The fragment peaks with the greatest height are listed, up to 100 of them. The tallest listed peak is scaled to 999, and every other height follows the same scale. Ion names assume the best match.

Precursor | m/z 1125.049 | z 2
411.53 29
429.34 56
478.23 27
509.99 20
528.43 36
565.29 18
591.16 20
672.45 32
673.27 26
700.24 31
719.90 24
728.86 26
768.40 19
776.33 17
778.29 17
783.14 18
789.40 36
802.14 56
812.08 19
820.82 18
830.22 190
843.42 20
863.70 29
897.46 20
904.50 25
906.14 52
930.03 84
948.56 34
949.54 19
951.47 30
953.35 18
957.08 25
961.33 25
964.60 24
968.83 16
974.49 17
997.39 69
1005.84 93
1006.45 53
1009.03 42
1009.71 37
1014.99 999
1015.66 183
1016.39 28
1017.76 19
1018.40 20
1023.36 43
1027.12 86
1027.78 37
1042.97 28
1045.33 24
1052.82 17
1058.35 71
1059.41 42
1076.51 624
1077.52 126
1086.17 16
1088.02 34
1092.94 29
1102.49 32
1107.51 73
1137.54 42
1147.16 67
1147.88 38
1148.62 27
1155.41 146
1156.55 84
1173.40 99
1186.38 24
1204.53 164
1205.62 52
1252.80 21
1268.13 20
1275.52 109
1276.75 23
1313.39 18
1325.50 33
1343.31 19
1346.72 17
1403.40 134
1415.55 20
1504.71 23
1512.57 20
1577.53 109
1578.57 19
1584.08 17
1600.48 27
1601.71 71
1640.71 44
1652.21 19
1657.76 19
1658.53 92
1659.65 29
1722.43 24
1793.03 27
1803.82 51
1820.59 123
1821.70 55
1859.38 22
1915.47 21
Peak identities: none
Top hit: none found

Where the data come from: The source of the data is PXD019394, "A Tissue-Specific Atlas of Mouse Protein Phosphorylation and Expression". The sample comes from Mus musculus. Sample conditions: run type: fraction series; material: testis; extract: phosphopeptides, SCX-IMAC enrichment; fraction: 10. The enzyme used for digestion was trypsin. Peptides were fragmented with CID and the spectra were recorded on LTQ Orbitrap. Low-resolution MS/MS; allow 0.5 m/z on fragment masses.